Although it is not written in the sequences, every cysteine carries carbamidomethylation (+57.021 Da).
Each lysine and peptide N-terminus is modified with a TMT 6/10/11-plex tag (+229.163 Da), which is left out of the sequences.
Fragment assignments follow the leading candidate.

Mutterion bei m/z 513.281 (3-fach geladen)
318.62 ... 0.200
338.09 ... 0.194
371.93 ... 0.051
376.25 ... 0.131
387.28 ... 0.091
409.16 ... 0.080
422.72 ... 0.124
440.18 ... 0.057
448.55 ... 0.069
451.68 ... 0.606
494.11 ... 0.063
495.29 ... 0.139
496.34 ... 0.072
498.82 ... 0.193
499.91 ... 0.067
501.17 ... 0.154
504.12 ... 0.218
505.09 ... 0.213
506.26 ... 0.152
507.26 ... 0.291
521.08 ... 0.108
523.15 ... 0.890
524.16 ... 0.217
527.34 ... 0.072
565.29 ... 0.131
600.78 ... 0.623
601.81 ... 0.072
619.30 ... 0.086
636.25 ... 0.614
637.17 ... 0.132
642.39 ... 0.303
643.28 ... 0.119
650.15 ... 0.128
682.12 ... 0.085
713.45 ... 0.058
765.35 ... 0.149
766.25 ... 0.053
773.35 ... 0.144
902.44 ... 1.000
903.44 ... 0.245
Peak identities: 338.09 is y2 | 409.16 is y3 | 523.15 is y4 | 636.25 is y5 | 318.62 is y5 2+ | 765.35 is y6 | 448.55 is y7 2+ | 527.34 is b3 | 642.39 is b4 | 773.35 is b5 | 387.28 is b5 2+ | 902.44 is b6 | 451.68 is b6 2+ | 565.29 is b8 2+ | 600.78 is b9 2+ | 507.26 is precursor-H2O 3+ | 524.16 is y4 isotope | 637.17 is y5 isotope | 643.28 is b4 isotope | 766.25 is y6 isotope | 903.44 is b6 isotope
Possible identities:
* LALDMEINAYR	99%
Molecular formula: C65[13C]4H113N16[15N]O20S | Theoretical neutral mass: 1536.8173 Da | Matched intensity: 74% | From protein: Lamin-B2 (LMNB2, Q03252)

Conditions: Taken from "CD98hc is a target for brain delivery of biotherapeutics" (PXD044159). In terms of species, the sample is from Homo sapiens. The sample was digested using trypsin. Recorded with CID fragmentation (instrument: Orbitrap Fusion). Fragment tolerance: 0.5 m/z.